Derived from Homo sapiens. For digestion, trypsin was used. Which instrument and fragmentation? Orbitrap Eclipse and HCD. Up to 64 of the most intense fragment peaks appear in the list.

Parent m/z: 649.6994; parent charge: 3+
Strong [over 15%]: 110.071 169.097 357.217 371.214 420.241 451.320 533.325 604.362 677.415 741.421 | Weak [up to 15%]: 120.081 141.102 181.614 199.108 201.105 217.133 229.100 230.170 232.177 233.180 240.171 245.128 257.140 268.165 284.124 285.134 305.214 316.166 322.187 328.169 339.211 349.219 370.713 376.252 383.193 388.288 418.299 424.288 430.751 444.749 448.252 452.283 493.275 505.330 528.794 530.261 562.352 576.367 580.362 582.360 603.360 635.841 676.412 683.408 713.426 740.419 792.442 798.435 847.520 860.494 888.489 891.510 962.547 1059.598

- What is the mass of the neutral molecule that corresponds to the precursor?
  1946.076 Da; that is (m/z − 1.00728) times 3.

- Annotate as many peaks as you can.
  604.362: b3
677.415: y3
371.214: b4^2
110.071: imm(H)
451.320: y1
741.421: b4
533.325: b2
169.097: int(PA)
420.241: b1
383.193: int(PAVD)
444.749: b5^2
713.426: a4
792.442: y4
580.362: y2
141.102: int(PA-CO)
576.367: a3
339.211: y3^2
888.489: b5
305.214: tag ion
120.081: imm(F)
860.494: a5
1059.598: y7
528.794: b7^2
268.165: int(PAV)
891.510: y5
505.330: a2
316.166: int(FPA)
493.275: b6^2
245.128: int(FP)
257.140: int(HF-CO)
962.547: y6
285.134: int(HF)
217.133: int(FP-CO)
562.352: y2-H2O
322.187: int(LAH)
635.841: b9^2

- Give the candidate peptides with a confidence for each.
  [+304.2071]-DLAHFPAVDPEK[+304.2071] [very high]